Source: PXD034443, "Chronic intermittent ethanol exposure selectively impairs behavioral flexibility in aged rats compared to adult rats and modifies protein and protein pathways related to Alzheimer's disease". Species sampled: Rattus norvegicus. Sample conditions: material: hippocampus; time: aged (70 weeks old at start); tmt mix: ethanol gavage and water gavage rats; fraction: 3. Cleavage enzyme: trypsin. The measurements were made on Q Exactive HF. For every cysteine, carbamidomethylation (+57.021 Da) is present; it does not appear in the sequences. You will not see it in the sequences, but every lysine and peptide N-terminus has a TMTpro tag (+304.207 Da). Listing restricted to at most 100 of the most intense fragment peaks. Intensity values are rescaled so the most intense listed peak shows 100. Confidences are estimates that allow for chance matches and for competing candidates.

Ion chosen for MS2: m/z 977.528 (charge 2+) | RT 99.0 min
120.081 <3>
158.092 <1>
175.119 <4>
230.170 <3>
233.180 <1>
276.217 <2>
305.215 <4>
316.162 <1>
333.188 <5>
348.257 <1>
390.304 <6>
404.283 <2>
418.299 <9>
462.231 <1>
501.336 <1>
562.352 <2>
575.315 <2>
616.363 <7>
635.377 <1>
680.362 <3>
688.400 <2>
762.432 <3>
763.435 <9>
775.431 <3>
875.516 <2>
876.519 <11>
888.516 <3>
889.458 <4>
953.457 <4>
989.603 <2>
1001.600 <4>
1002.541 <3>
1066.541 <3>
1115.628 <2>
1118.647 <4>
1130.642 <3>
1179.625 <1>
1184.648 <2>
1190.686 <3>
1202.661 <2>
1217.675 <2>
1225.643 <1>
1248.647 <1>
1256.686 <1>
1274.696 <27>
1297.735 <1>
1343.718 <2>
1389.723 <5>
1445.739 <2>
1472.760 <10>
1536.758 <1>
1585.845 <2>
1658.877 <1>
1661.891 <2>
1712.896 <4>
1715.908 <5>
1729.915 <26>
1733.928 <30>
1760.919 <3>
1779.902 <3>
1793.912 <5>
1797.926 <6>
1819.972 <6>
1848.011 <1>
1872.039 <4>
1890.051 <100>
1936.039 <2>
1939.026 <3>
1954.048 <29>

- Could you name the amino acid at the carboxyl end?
  That is arginine (R).

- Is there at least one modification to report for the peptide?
  Yes. To be listed: oxidation on M2.

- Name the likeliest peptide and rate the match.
  LM(+15.99)DGSEILSLLESAR - high

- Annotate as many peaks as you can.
  1954.048 prec; 1274.696 y12; 1472.760 y14-64; 418.299 b1; 616.363 b3-64; 390.304 a1; 1389.723 y13; 333.188 y3; 175.119 y1; 1001.600 y9; 305.215 cleaved tag; 889.458 b6-64; 953.457 b6; 775.431 y7; 680.362 b3; 1066.541 b7; 888.516 y8; 1130.642 y10; 1002.541 b7-64; 1115.628 b8-64; 1202.661 b9-64; 1217.675 y11; 688.400 y6; 575.315 y5; 1248.647 b9-18; 501.336 b2-64; 1536.758 y14; 1179.625 b8; 462.231 y4; 1256.686 y12-18; 316.162 y3-17; 158.092 y1-17

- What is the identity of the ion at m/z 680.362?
  m/z 680.362, ion b3, the first 3 residues (LMD), charge 1+.

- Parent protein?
  Erythrocyte membrane protein band 4.1-like 3 (Epb41l3, A6KF70), residues 808 to 822 (not unique: other genes encoding it, 1).

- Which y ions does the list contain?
  y1, y3, y4, y5, y6, y7, y8, y9, y10, y11, y12, y13 and y14.